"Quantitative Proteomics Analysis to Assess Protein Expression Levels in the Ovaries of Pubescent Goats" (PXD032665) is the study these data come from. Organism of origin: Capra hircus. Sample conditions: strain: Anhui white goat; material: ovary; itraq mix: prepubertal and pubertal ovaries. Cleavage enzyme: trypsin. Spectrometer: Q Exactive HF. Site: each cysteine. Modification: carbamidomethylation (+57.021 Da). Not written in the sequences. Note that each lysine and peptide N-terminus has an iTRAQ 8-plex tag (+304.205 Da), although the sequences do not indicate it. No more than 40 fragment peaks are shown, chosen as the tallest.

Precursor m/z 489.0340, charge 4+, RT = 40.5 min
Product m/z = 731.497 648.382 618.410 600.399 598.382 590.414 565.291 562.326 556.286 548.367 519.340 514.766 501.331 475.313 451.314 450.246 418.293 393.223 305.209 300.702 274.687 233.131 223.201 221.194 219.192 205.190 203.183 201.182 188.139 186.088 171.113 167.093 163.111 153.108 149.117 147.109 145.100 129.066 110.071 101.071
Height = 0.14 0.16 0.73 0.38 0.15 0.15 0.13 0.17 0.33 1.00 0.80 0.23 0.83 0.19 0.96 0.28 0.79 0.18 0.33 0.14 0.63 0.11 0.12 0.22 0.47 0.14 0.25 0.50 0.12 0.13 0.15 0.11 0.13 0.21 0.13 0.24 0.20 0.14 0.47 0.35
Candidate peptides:
* LTEHNETILFK [99%]
Monoisotopic mass: 1952.1192 Da; Bonds covered: 9 of 10; Precursor neutral mass: 1952.107 Da
Peak annotations:
m/z 451.314: y1+
m/z 501.331: b2-H2O+
m/z 519.340: b2+
m/z 418.293: b1+
m/z 110.071: imm. H
m/z 305.209: cleaved tag
m/z 556.286: b7-H2O++
m/z 450.246: b5++
m/z 514.766: b6++
m/z 393.223: b4++
m/z 648.382: b3+
m/z 598.382: y2+
m/z 565.291: b7++